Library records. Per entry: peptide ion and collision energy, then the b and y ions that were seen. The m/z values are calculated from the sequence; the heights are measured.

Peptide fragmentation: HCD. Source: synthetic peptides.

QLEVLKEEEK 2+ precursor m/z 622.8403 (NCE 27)
147.113 27 y1
242.150 47 b2
276.155 54 y2
371.193 27 b3
405.198 14 y3
437.748 13 y7^2
470.261 13 b4
502.269 13 y8^2
534.241 28 y4
549.787 8 b9^2
558.811 20 y9^2
583.345 8 b5
662.336 48 y5
775.420 66 y6
840.483 7 b7
874.488 45 y7
969.525 19 b8
1003.531 100 y8
1098.568 12 b9
1116.615 9 y9

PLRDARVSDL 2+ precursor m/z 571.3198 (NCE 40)
132.102 27 y1
211.144 15 b2
247.129 22 y2
355.209 47 b6^2
367.245 13 b3
448.259 21 b8^2
466.251 16 y8^2
482.272 58 b4
505.773 100 b9^2
553.309 16 b5
660.367 50 y6
775.394 32 y7

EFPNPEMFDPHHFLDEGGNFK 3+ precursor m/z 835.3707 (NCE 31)
147.113 10 y1
277.118 12 b2
294.181 8 y2
522.267 11 y5
582.278 18 y10^2
650.807 11 y11^2
651.310 24 y6
699.333 85 y12^2
756.847 4 y13^2
766.337 7 y7
830.381 13 y14^2
879.421 15 y8
895.901 19 y15^2
960.423 10 y16^2
991.923 3 b16^2
1008.949 100 y17^2
1026.489 24 y9
1065.971 4 y18^2
1114.497 20 y19^2
1163.548 23 y10
1397.660 21 y12

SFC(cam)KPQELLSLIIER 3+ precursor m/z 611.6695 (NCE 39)
175.119 37 y1
235.108 15 b2
304.162 12 y2
395.138 10 b3
417.246 35 y3
439.197 3 b7^2
495.739 1 b8^2
523.233 2 b4
530.330 54 y4
552.281 2 b9^2
620.286 1 b5
643.414 29 y5
655.888 2 y11^2
719.935 2 y12^2
730.446 100 y6
748.345 4 b6
843.530 40 y7
877.387 19 b7
956.614 11 y8
990.471 8 b8
1085.656 7 y9
1103.555 1 b9
1190.587 1 b10
1213.715 3 y10
1310.768 19 y11

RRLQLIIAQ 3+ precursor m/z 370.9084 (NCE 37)
147.076 66 y1
157.108 10 b2^2
213.650 4 b3^2
218.114 8 y2
277.680 35 b4^2
334.222 89 b5^2
390.764 100 b6^2
426.294 6 b3
447.306 27 b7^2
554.352 7 b4
667.436 26 b5
780.520 23 b6

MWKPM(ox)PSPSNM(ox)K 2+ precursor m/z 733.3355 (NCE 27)
147.113 12 y1
318.127 56 b2
446.222 11 b3
543.275 14 b4
574.776 47 y10^2
586.765 9 b10^2
592.276 10 y5
776.361 20 y7
1020.449 100 y9
1172.523 11 b10

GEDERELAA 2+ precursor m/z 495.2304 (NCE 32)
161.092 58 y2
187.071 44 b2
274.176 1 y3
294.125 1 b5^2
302.098 6 b3
358.646 5 b6^2
415.188 8 b7^2
431.141 1 b4
450.707 1 b8^2
559.320 12 y5
587.242 11 b5
688.362 21 y6
716.285 57 b6
803.389 100 y7
829.369 76 b7
900.406 30 b8